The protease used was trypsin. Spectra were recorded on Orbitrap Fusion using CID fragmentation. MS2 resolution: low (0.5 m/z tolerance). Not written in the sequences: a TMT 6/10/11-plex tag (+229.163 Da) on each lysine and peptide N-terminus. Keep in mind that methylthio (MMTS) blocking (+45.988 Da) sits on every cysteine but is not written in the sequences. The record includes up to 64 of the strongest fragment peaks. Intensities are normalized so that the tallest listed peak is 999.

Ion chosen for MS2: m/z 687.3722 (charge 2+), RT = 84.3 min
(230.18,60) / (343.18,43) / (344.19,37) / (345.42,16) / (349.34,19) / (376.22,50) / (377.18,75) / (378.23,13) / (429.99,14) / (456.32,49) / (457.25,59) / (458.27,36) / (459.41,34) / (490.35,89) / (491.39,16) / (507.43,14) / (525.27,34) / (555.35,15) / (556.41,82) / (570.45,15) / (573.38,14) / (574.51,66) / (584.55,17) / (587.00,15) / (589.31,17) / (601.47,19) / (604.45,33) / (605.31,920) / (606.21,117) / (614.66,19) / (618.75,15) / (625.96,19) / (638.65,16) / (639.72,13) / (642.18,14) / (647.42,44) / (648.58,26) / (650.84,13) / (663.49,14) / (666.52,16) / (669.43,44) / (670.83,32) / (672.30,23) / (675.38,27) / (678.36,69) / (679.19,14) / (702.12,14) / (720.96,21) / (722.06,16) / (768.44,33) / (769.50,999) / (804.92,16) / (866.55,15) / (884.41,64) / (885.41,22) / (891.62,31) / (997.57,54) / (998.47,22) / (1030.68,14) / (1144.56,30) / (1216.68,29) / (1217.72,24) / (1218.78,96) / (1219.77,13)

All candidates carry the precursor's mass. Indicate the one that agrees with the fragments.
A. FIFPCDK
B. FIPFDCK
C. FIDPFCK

C
Ion types: b and y; matched: 7 for A, 8 for B and 10 for C.

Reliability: high, 99%
Fragment annotation: 376.22 y(1); 377.18 b(1); 378.23 b(1) isotope; 490.35 b(2); 491.39 b(2) isotope; 525.27 y(2); 605.31 b(3); 606.21 b(3) isotope; 672.30 y(3); 678.36 p-H2O++; 769.50 y(4); 884.41 y(5); 885.41 y(5) isotope; 997.57 y(6); 998.47 b(6)